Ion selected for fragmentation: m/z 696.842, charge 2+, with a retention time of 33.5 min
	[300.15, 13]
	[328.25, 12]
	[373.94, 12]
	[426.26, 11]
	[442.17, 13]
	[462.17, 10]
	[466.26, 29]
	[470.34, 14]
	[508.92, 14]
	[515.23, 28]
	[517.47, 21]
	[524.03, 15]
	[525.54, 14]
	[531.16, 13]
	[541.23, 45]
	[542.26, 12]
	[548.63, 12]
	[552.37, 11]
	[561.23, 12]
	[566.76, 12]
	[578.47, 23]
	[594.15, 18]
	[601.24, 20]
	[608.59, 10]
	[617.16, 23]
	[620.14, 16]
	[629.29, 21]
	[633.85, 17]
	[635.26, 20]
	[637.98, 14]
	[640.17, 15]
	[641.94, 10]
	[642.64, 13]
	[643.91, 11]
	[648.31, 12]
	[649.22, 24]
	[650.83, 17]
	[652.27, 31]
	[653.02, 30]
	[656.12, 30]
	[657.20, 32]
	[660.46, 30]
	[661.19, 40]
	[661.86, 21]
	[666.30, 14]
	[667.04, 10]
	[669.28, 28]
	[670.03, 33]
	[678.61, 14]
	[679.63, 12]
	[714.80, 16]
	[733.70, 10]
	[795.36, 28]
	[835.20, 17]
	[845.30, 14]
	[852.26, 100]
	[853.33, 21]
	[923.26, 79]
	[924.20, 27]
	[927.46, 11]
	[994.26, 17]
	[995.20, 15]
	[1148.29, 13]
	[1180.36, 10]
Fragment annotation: 466.26: y4, 594.15: y5 +Q, 795.36: y7 +NS, 852.26: y8 +G, 923.26: y9 +A, 462.17: y9++, 994.26: y10 +A, 1180.36: y12 +DA, 328.25: b3 +VLD, 470.34: b5 +AA, 541.23: b6 +A, 927.46: b10, 300.15: a3, 442.17: a5, 542.26: b6 13C, 853.33: y8 13C, 924.20: y9 13C
Rank 1: VLDAAAGNSQGYAR
Match probability: 99%
Modifications: none
Calculated monoisotopic mass: 1391.6793 Da
Bond coverage: 8 of 13
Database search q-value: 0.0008
Protein match: Outer membrane copper receptor OprC (oprC, Q88DI7)
Protein positions: 192-205
Protein's organism: Pseudomonas putida
Observed mass: 1391.669 Da
Order not shown by the fragments: V1-L2, N8-S9, G11-R14

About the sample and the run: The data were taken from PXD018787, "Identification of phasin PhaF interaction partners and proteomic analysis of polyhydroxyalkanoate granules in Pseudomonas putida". Source organism: Pseudomonas putida KT2440. Sample details: strain: KT2440; material: PHA granules; medium: M63 nitrogen-limited minimal medium with 15 mM sodium octanoate; time: 24 hours; extract: glycerol gradient granule isolation. Digest: trypsin. Spectra were acquired by CID fragmentation; the instrument was LTQ Orbitrap Velos. The fragment scans are low resolution (about ±0.5 m/z).